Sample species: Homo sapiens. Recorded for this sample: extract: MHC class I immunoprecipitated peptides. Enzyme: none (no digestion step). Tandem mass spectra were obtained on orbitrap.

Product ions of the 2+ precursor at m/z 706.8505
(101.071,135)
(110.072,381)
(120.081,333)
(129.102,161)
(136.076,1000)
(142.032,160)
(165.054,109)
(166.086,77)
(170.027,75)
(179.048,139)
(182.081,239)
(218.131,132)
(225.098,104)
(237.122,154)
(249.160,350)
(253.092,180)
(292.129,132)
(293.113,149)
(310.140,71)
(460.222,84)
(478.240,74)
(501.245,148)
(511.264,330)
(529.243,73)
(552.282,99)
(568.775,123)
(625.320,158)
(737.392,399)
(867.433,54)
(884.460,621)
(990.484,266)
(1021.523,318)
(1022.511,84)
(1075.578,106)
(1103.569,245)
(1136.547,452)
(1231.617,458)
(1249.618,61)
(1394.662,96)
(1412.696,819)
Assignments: 101.07 = immonium Q | 110.07 = immonium H | 120.08 = immonium F | 136.08 = immonium Y | 182.08 = y1 | 225.10 = int DH-CO | 249.16 = a2 | 253.09 = int DH | 292.13 = y2-H2O | 293.11 = y2-NH3 | 310.14 = y2 | 460.22 = b7 2+ | 501.25 = a4 | 511.26 = y8 2+ | 529.24 = b4 | 552.28 = b9 2+ | 568.78 = y9 2+ | 625.32 = y10 2+ | 737.39 = y6 | 867.43 = y7-NH3 | 884.46 = y7 | 990.48 = b8 | 1021.52 = y8 | 1103.57 = b9 | 1136.55 = y9 | 1231.62 = b10 | 1249.62 = y10 | 1412.70 = parent
ID: YLDHFSRALQY
ID confidence: high, 99%
PTMs: none; Elemental formula: C66H93N17O18; Monoisotopic mass: 1411.6884 Da; Precursor error: -1.4 ppm; Bond coverage: 9 of 10; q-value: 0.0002; Protein's organism: Homo sapiens; Measured neutral mass: 1411.686 Da; Order not shown by the fragments: S6-R7